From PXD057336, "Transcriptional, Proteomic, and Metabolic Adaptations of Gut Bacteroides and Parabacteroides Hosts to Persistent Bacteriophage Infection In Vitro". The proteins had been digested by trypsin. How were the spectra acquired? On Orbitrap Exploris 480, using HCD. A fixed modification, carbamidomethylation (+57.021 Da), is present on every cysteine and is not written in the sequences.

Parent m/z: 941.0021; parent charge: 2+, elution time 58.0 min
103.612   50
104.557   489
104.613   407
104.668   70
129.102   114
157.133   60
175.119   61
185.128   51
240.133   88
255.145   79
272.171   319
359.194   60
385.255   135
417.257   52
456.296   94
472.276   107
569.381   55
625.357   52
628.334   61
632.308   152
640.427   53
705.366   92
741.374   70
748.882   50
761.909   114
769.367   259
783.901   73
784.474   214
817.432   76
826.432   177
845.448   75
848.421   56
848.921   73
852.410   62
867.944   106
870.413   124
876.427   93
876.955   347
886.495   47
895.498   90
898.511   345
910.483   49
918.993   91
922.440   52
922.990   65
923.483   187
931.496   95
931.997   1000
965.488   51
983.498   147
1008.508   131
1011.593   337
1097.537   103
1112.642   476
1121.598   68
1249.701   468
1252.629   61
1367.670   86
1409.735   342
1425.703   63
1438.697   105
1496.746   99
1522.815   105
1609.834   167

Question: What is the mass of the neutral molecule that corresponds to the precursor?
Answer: Computed: 1879.990 Da. Method: (m/z − 1.00728) × 2.

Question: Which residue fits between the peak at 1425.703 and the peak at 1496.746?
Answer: Gap: 71.043 | Match: alanine (A) | Residue mass: 71.037

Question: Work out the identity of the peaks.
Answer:
y1: 175.119
y2: 272.171
y3: 385.255
y4: 456.296
y5: 569.381
y8: 784.474
y9: 898.511
y10: 1011.593
y11: 1112.642
y12: 1249.701
y12++: 625.357
y13: 1409.735
y13++: 705.366
y14: 1522.815
y14++: 761.909
y15++: 826.432
y16++: 876.955
b3: 359.194
b4: 472.276
b5: 632.308
b6: 769.367
b7: 870.413
b8: 983.498
b9: 1097.537
b13: 1425.703
b14: 1496.746
b14++: 748.882
b15: 1609.834
y2-NH3: 255.145
y15-H2O++: 817.432
y16-H2O++: 867.944
b7-H2O: 852.410
b8-H2O: 965.488
a6: 741.374
p-H2O++: 931.997

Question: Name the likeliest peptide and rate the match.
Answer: KTELCHTLNGSALALPR [0.99]
Probable second peptide in the scan: AIEKADMLYAEIDRNK (2+), giving b2 185.128, y3 417.257, b6 628.334, y7 845.448, y8 1008.508, y9 1121.598, y10 1252.629, y11 1367.670, y12 1438.697